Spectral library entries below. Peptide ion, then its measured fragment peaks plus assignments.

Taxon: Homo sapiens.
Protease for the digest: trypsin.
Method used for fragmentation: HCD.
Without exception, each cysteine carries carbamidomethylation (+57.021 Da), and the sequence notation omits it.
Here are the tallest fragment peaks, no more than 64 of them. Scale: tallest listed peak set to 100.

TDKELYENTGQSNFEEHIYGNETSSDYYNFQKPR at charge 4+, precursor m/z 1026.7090
110.071 30 imm(H)
120.080 19 imm(F)
129.102 71
136.075 100 imm(Y)
147.112 9
206.437 12
216.097 12 internal NT
226.118 17
240.133 11
244.129 12 internal DK
244.165 13
249.159 16
262.139 11
272.171 84 y2
327.165 15 b3-H2O
345.176 26 b3
400.265 38 y3
407.155 10 internal YEN
456.207 35 b4-H2O
474.218 63 b4
476.752 16 y7 2+
528.325 51 y4
558.282 14 y8 2+
560.244 9
587.300 42 b5
659.312 13 y10 2+
675.389 26 y5
703.327 13
750.363 19 b6
772.402 12 y6-NH3
789.435 65 y6
846.371 13
875.392 13 y21 3+
886.331 9
952.499 51 y7
984.928 15 y16 2+
985.428 23 y16 2+ 13C
993.436 14 b8
1057.468 14
1110.493 14
1115.561 47 y8
1116.543 16
1124.219 9
1204.495 14
1230.563 26
1291.527 13
1300.537 9
1317.622 28 y10
1318.601 18
1370.090 13
1404.642 29 y11
1405.614 31
1406.655 15
1413.095 16
1492.812 9
1495.604 16
1505.665 20 y25 2+
1506.661 24
1507.691 13
1695.670 13
1736.139 9
1919.795 11
1969.789 11
1971.743 9
How sure: 99%